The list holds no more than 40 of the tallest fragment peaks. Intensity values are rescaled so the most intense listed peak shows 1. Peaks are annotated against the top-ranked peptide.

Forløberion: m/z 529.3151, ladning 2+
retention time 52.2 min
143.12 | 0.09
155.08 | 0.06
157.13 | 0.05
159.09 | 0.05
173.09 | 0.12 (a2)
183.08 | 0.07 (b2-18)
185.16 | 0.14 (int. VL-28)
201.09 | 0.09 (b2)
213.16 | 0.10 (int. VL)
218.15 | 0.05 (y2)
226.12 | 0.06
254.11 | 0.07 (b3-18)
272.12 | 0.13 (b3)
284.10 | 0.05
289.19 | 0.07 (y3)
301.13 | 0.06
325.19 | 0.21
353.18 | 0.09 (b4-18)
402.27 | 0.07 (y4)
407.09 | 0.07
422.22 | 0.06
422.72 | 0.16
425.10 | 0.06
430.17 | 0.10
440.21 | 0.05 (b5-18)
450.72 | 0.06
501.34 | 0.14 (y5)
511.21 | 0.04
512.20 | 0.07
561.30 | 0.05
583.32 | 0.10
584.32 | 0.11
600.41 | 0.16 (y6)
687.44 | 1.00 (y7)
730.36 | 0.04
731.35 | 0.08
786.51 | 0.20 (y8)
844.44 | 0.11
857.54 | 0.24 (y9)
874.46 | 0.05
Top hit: EAAVSVVLAAK (0.99)
Elemental formula: C47H84N12O15
Precursor error: -2.1 ppm
Explained intensity: 61%
Backbone bonds with an ion: 8 of 10
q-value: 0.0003

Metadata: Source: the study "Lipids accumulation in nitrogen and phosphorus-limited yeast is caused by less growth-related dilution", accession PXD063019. Species listed for the study: Yarrowia lipolytica and Rhodotorula toruloides. Sample details: strain: IFO0880; material: cells; method: label-free data-dependent acquisition, Orbitrap Fusion Lumos. The peptides result from digestion with trypsin. Fragmented using HCD.